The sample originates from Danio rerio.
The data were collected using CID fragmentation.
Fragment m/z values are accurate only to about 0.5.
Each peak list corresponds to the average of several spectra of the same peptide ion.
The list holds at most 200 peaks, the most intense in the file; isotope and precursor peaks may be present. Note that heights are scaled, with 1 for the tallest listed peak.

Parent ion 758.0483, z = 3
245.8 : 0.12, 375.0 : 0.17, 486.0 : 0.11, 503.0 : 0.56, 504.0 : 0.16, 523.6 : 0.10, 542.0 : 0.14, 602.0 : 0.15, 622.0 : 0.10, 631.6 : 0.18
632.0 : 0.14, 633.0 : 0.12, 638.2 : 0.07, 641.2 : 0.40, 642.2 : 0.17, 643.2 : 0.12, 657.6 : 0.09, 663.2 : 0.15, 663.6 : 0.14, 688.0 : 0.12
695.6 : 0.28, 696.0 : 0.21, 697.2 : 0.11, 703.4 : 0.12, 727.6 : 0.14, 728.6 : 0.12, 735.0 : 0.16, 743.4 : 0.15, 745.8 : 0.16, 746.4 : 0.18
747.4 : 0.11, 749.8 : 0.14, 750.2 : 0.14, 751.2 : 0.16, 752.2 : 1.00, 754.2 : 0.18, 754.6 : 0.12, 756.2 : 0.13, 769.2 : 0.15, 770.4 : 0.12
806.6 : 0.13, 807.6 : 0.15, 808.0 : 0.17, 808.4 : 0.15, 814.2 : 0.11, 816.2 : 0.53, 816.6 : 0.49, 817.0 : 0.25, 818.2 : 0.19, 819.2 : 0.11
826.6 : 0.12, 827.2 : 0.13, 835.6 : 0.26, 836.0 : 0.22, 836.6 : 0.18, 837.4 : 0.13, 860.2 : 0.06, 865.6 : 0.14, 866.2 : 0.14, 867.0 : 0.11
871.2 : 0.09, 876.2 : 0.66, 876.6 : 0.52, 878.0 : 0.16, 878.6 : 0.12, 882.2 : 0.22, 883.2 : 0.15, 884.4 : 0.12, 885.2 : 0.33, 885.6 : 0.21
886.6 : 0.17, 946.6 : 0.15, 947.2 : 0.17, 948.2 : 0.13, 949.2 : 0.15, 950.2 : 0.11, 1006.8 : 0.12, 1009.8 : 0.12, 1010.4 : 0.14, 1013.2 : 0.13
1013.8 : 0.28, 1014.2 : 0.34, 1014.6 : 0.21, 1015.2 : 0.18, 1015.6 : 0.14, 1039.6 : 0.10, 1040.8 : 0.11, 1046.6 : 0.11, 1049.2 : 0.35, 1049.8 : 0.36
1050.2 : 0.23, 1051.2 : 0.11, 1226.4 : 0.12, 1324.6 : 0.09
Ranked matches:
#1 LEADLVQIQSEVEDTVQEAR | secure
Modifications: none; Formula: C95H158N26O38; Theoretical neutral mass: 2271.1230 Da; Share of listed intensity explained: 37%; Stretches of unproven order: L1-L5, S10-E11, D14-T15
Peak annotations:
m/z 245.8: y2
m/z 375.0: y3
m/z 503.0: y4
m/z 504.0: y4 isotope
m/z 542.0: b5
m/z 602.0: y5
m/z 631.6: y11²⁺
m/z 641.2: b6
m/z 642.2: b6 isotope
m/z 663.2: b12²⁺
m/z 695.6: y12²⁺
m/z 727.6: b13²⁺
m/z 751.2: b7-H2O
m/z 769.2: b7
m/z 816.2: y14²⁺
m/z 836.0: b15²⁺
m/z 876.2: b16-H2O²⁺
m/z 882.2: b8
m/z 883.2: b8 isotope
m/z 885.2: b16²⁺
m/z 947.2: y8
m/z 948.2: y8 isotope
m/z 949.2: b17²⁺
m/z 1010.4: b9
m/z 1014.2: b18²⁺
m/z 1049.8: b19²⁺
m/z 1226.4: b11